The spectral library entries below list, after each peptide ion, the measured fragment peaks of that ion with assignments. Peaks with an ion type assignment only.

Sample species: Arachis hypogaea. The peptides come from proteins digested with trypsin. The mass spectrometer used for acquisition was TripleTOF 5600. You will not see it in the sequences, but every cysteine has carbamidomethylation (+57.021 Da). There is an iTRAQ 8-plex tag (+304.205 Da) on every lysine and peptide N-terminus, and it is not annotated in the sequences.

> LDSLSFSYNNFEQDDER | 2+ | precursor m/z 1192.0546
175.119 ... 20 (y1)
304.162 ... 70 (y2)
305.210 ... 21 (cleaved tag)
390.305 ... 10 (a1)
403.181 ... 18 (internal-DSLS)
418.293 ... 60 (b1)
419.182 ... 32 (y3)
533.325 ... 100 (b2)
534.222 ... 10 (y4)
602.350 ... 10 (b3-H2O)
645.255 ... 11 (y5-NH3)
662.270 ... 18 (y5)
715.440 ... 13 (b4-H2O)
733.447 ... 18 (b4)
792.476 ... 10 (a5)
802.465 ... 17 (b5-H2O)
820.474 ... 16 (b5)
938.376 ... 12 (y7)
949.520 ... 19 (b6-H2O)
1054.565 ... 13 (b7)
1183.064 ... 14 (prec-H2O^2)
1183.526 ... 14 (prec-NH3^2)
1329.525 ... 15 (y10)
Conf.: firm, 99%